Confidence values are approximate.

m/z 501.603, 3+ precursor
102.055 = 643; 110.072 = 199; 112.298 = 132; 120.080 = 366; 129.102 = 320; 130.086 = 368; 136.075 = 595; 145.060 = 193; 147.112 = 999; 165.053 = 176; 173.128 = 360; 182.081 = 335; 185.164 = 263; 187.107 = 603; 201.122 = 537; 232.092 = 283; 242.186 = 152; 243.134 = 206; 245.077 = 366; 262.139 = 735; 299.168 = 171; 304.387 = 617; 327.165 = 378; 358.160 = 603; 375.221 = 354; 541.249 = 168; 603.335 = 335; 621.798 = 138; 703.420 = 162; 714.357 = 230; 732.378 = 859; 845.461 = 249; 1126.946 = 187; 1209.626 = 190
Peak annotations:
mz,ion
147.112,y1
262.139,y2
375.221,y3
603.335,y5
732.378,y6
845.461,y7
145.060,b2
232.092,b3
129.102,y1-18
130.086,y1-17
714.357,y6-18
327.165,b4-18
358.160,int. LED
102.055,E immonium
Rank 1: SGSIVDVLEDLLDK
Conf.: 0.99
Modified residues: none
Elemental formula: C65H111N15O25
Intensity explained: 53%
Bond coverage: 8 of 13
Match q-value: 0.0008
Neutral mass: 1501.787 Da

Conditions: Sample from Prorocentrum donghaiense. The peptides result from digestion with trypsin. Acquisition: HCD on Q Exactive HF.